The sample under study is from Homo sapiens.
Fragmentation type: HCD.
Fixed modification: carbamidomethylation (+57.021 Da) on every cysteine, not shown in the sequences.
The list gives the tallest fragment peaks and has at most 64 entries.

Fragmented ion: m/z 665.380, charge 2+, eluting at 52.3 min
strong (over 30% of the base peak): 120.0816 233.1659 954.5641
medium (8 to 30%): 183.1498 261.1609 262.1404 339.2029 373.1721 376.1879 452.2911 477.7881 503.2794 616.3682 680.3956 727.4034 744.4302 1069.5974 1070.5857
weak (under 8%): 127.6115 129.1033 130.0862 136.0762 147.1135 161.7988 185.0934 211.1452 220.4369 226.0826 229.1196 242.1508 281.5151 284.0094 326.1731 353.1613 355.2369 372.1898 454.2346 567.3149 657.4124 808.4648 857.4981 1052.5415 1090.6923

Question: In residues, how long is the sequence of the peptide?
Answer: The peptide is 11 residues long.

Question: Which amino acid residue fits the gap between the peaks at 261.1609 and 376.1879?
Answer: Between the peaks lies a gap of 115.0270, matching aspartate (D), for which the residue mass is 115.0269.

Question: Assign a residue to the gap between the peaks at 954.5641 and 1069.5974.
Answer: The peaks are 115.0333 apart, matching aspartate (D) with residue mass 115.0269.

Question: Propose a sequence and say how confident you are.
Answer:
#1 FIDPLQLLQDK	confident, 99%

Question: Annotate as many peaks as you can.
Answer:
147.11  y1
262.14  y2
503.28  y4
616.37  y5
744.43  y6
954.56  y8
477.79  y8++
1069.60  y9
261.16  b2
376.19  b3
129.10  y1-H2O
130.09  y1-NH3
372.19  y3-H2O
373.17  y3-NH3
727.40  y6-NH3
233.17  a2
183.15  internal PL-CO
211.15  internal PL
229.12  internal ID
242.15  internal LQ
326.17  internal IDP
339.20  internal PLQ
355.24  internal LQL
452.29  internal PLQL
454.23  internal DPLQ
120.08  F immonium

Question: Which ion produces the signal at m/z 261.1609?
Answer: m/z 261.1609, ion b2, the first 2 residues (FI), charge 1+.

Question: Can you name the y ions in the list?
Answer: y1, y2, y4, y5, y6, y8 and y9.